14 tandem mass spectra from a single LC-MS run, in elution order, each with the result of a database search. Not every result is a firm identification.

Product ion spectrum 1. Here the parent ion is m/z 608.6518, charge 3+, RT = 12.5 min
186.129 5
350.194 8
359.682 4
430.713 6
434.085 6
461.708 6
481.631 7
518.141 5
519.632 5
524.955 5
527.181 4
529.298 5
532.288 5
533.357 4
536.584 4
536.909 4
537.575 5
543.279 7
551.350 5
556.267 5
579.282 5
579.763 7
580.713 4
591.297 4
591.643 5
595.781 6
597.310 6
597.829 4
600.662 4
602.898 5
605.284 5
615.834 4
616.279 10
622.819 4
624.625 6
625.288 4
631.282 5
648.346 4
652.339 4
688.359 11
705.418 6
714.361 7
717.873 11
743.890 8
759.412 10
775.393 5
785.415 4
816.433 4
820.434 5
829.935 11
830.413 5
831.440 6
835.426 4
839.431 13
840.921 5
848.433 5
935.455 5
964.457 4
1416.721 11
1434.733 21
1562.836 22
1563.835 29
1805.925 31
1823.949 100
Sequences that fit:
- M(ox)LTEFLNKLLTNEEI (very low)
- VKDHGEGGIIVGASLEDK (very low)
- KYQQDGVNWLAFLNK (very low)
Explained peaks for the first candidate: y5 605.28 | b11-NH3++ 652.34 | b12++ 717.87 | y7 831.44 | b13 1563.84 | p 1823.95

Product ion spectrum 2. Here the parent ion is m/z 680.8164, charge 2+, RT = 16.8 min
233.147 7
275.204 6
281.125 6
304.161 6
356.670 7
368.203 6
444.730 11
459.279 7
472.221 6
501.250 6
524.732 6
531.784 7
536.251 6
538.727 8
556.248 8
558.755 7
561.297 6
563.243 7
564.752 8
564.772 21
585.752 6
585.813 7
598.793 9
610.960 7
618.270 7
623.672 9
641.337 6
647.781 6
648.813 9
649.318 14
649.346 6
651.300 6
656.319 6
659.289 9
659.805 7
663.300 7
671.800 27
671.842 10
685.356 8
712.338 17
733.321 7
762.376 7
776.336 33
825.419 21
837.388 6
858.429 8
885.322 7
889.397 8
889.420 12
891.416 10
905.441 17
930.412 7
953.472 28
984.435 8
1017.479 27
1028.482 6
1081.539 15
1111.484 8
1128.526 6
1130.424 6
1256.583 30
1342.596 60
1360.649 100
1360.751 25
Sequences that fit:
- SQQQLM(ox)ETSHR (low)
Explained peaks: b4 472.22 | y9-NH3++ 564.75 | p-H2O++ 671.80 | y6-CH4SO 712.34 | y6 776.34 | y7-CH4SO 825.42 | y7 889.42 | y8 1017.48 | y9-CH4SO 1081.54 | y9-NH3 1128.53 | y10-NH3 1256.58

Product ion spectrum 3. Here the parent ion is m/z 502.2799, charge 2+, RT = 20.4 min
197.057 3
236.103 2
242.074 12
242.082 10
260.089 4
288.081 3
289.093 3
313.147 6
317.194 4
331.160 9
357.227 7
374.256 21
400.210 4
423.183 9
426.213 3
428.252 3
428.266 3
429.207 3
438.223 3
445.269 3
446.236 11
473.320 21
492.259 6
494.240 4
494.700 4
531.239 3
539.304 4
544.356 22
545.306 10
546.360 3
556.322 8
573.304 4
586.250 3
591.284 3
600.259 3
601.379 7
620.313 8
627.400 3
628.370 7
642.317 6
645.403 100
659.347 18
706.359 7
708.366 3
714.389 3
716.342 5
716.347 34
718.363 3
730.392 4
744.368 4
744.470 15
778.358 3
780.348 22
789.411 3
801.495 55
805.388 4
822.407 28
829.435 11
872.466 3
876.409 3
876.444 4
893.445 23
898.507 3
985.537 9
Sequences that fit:
- DSGVTAVAKR (very high)
Formula: C41H74N14O15 | Matched intensity: 46%
Explained peaks: b3-H2O 242.07 | b3 260.09 | y3-NH3 357.23 | y3 374.26 | y4 473.32 | b6 531.24 | y5 544.36 | y6-H2O 627.40 | y6-NH3 628.37 | y6 645.40 | y7 744.47 | y8 801.50 | b9 829.44

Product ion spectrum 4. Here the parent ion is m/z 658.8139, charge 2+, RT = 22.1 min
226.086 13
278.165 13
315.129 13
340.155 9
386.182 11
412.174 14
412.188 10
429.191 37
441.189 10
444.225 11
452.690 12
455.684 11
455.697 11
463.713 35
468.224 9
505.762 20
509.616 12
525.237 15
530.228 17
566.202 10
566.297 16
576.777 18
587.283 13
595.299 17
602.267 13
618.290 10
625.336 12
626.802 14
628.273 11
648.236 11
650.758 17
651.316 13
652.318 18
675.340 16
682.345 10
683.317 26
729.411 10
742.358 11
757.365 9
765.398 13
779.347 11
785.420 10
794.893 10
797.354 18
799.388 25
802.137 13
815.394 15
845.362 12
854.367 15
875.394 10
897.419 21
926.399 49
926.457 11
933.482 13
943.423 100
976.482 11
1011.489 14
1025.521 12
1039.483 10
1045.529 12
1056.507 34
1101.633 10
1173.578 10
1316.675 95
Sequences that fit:
- QYHLSANEINQ (low)
Explained peaks: internal ANE 315.13 | b3 429.19 | b8-NH3++ 463.71 | b4-NH3 525.24 | b10-H2O++ 576.78 | b6-NH3 683.32 | b7-NH3 797.35 | b8-NH3 926.40 | b8 943.42 | y9 1025.52 | b9-NH3 1039.48 | b9 1056.51

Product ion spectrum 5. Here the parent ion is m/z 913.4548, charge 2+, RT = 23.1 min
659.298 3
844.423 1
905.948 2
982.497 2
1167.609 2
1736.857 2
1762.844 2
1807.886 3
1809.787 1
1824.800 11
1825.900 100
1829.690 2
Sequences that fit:
- KPDNWEIVGKPQSQEA (low)
Explained peaks: y6 659.30 | b8 982.50 | b10 1167.61 | b15 1736.86 | p 1825.90

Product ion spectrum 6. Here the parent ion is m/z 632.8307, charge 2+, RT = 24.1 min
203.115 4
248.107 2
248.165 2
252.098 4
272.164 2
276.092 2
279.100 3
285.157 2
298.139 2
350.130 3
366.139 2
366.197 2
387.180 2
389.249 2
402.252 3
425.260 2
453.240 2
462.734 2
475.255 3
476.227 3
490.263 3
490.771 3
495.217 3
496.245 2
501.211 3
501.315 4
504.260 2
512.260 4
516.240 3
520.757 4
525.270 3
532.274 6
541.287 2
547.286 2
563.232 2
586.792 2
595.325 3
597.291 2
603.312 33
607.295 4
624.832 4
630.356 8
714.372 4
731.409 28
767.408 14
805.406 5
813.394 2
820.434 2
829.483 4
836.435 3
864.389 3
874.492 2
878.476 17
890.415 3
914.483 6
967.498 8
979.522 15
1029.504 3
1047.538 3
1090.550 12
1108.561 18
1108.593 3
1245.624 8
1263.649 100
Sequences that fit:
- GVETFKAEVER (very high)
Formula: C55H89N15O19 | Matched intensity: 35%
Explained peaks: b4 387.18 | y8++ 490.26 | b5-H2O 516.24 | y4 532.27 | y10-H2O++ 595.33 | y5 603.31 | y6-NH3 714.37 | y6 731.41 | y7 878.48 | y8 979.52 | b10 1090.55 | y9 1108.56

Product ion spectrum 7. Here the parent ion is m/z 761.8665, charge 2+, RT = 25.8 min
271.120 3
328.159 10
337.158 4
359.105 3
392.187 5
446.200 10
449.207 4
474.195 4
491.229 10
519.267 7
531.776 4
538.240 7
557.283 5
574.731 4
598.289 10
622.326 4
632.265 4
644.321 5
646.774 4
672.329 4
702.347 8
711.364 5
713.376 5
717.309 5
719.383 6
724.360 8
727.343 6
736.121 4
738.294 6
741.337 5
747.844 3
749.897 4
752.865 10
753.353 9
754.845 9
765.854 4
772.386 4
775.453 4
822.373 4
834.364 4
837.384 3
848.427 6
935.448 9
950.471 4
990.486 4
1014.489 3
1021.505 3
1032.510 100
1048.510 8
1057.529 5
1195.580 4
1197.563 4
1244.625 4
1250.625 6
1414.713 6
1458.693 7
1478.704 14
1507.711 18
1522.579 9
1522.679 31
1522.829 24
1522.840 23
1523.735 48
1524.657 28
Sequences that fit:
- AAGQYPSETVAAMAR (high)
Formula: C64H103N19O22S | Matched intensity: 35%
Explained peaks: b4 328.16 | internal GQYP 446.20 | b5-NH3 474.20 | b5 491.23 | y5 519.27 | y11++ 598.29 | y7-NH3 702.35 | y7 719.38 | p-H2O++ 752.87 | p-NH3++ 753.35 | y8 848.43 | y9 935.45 | y10-H2O 1014.49 | y10 1032.51 | y11 1195.58

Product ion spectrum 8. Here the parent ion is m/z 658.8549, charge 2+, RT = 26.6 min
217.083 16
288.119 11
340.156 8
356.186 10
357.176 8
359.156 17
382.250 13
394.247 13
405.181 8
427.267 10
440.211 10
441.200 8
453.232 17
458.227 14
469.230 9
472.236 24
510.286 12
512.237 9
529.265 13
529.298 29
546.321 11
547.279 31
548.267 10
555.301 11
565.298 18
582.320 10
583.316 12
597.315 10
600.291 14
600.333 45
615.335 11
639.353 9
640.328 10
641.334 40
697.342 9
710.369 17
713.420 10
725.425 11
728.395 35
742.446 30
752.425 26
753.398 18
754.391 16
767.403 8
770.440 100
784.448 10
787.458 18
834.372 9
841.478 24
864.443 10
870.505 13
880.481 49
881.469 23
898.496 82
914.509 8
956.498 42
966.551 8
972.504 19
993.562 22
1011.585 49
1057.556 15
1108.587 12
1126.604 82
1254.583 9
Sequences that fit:
- GIKTEQLQLDTA (high)
Formula: C56H97N15O21 | Matched intensity: 55%
Explained peaks: internal DT 217.08 | y3-H2O 288.12 | internal QLD 357.18 | internal TEQ 359.16 | b4-H2O 382.25 | internal QLDT 458.23 | internal TEQL 472.24 | y5-H2O 529.27 | b5 529.30 | y5 547.28 | b10-NH3++ 555.30 | y10-NH3++ 565.30 | b6-H2O 639.35 | b6-NH3 640.33 | a7 742.45 | b7-H2O 752.43 | b7 770.44 | a8 870.51 | b8-H2O 880.48 | b8-NH3 881.47 | b8 898.50 | b9-H2O 993.56 | b9 1011.59 | b10-H2O 1108.59 | b10 1126.60

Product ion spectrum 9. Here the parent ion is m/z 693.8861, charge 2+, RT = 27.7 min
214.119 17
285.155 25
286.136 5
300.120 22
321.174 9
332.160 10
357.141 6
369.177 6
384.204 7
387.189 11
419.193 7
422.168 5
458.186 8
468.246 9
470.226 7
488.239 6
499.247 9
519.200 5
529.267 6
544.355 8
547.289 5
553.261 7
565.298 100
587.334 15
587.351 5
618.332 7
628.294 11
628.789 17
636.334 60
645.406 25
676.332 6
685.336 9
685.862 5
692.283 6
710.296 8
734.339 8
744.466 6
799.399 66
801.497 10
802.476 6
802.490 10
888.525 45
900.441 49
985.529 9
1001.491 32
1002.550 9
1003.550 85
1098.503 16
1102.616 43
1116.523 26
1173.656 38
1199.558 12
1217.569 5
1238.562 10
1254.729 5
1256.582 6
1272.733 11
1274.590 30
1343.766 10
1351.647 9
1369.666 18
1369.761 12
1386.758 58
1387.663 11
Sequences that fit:
- (carb)-AVAVDSGVTAVAKR (moderate)
Explained peaks: b2 214.12 | b3 285.16 | b5 499.25 | y5 544.36 | y12++ 587.33 | y6 645.41 | y7 744.47 | y8 801.50 | y9 888.53 | y10-H2O 985.53 | y10 1003.55 | y11 1102.62 | y12 1173.66 | y13-H2O 1254.73 | y13 1272.73

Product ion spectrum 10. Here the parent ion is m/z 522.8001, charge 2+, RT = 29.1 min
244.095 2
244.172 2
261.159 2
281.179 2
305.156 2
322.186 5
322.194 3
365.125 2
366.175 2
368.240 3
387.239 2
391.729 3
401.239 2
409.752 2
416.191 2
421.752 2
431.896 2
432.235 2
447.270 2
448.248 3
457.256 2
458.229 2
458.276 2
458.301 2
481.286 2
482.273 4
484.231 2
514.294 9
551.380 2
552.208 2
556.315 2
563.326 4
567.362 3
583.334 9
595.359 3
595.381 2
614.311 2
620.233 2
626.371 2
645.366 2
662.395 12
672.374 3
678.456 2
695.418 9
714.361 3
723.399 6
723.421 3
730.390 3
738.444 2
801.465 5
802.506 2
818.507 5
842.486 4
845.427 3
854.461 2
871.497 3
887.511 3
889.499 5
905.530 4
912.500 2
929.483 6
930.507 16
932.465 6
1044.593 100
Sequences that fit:
- PERVIQFR (very high)
Formula: C47H77N15O12 | Matched intensity: 61%
Explained peaks: y2-NH3 305.16 | y2 322.19 | b3-NH3 366.18 | y6-NH3++ 401.24 | y6++ 409.75 | y3-H2O 432.24 | b4 482.27 | p-NH3++ 514.29 | y4 563.33 | a5 567.36 | b5 595.36 | y5-NH3 645.37 | y5 662.40 | a6 695.42 | b6 723.42 | y6-NH3 801.47 | y6 818.51 | y7-NH3 930.51 | p 1044.59

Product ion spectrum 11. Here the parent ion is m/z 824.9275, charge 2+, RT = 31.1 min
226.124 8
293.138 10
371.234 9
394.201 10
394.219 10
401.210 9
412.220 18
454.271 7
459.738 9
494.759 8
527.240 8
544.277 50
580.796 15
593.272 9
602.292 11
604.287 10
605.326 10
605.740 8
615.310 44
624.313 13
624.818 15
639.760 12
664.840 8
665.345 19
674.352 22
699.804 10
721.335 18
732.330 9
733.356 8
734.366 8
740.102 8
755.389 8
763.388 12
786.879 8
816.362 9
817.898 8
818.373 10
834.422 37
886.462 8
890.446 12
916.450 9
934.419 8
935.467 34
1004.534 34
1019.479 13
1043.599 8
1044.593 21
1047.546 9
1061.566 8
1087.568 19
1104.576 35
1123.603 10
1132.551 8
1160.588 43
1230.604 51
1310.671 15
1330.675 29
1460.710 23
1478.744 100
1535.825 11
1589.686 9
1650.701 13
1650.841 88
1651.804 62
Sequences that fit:
- AVPVC(cam)GHLGLTPQSVN (moderate)
Explained peaks: internal PQSV 412.22 | y5-NH3 527.24 | y5 544.28 | b7 721.34 | b8 834.42 | b10 1004.53 | y10-H2O 1047.55 | b11-H2O 1087.57 | y11-H2O 1104.58 | b13 1330.68 | y14-H2O 1460.71 | y14 1478.74

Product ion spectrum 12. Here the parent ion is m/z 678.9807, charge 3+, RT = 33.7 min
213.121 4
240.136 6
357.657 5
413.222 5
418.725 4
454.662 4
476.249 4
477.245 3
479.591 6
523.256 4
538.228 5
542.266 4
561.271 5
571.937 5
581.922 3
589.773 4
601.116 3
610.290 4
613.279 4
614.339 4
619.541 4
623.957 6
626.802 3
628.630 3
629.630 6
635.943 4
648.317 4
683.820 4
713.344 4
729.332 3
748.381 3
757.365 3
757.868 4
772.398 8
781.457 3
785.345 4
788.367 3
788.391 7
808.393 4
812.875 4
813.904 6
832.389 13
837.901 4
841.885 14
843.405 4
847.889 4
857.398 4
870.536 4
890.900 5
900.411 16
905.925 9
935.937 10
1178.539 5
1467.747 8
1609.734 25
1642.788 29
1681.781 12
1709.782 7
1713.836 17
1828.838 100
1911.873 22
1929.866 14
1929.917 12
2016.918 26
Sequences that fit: no peptide assigned

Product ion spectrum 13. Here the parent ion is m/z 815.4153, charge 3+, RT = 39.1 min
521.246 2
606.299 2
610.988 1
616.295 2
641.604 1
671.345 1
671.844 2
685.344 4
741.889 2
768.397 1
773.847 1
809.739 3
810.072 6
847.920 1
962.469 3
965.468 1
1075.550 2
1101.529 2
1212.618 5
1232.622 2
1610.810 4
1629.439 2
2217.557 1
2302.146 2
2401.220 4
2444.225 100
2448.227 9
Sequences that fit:
- (carb)-VVQEDRFTTIHIQELAC(cam)VSR (very low)
Explained peaks: y4 521.25 | b11++ 685.34 | b12++ 741.89 | p-NH3+++ 809.74 | p-NH3+++ isotope 810.07 | y8 962.47 | y9 1075.55 | b9-H2O 1101.53 | y10 1212.62 | b10 1232.62 | b13 1610.81 | y19 2302.15 | p 2444.23

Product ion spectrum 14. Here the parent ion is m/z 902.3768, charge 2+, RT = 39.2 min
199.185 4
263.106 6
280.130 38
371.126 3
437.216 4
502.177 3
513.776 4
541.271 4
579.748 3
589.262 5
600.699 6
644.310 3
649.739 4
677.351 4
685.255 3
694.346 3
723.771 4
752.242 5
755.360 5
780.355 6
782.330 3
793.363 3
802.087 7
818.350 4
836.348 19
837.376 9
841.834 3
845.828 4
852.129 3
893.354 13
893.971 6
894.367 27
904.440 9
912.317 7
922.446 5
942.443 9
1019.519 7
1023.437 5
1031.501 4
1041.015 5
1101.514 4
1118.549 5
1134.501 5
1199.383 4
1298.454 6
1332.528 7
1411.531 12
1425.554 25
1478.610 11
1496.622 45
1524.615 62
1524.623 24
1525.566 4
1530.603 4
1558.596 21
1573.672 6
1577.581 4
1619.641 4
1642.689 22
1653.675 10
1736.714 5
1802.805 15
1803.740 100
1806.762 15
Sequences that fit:
- LIGDDEHGWDDDGVFN (very high)
Formula: C78H106N20O30 | Matched intensity: 45%
Explained peaks: y2-NH3 263.11 | y2 280.13 | b7 780.36 | b15++ 836.35 | b8 837.38 | y15++ 845.83 | p-H2O++ 893.35 | b9 1023.44 | b13 1425.55 | a14 1496.62 | b14 1524.62 | y14 1577.58 | b15-H2O 1653.68 | p 1803.74

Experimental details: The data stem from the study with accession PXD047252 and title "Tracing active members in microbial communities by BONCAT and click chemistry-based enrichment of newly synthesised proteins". Organisms in this study: Saccharomyces cerevisiae and Escherichia coli str. K-12 substr. W3110. Experimental condition: extract: newly synthesised protein eluate (amino acid-blocked streptavidin beads). Digestion was done with trypsin. Note that the instrument was Bruker Daltonics timsTOF series.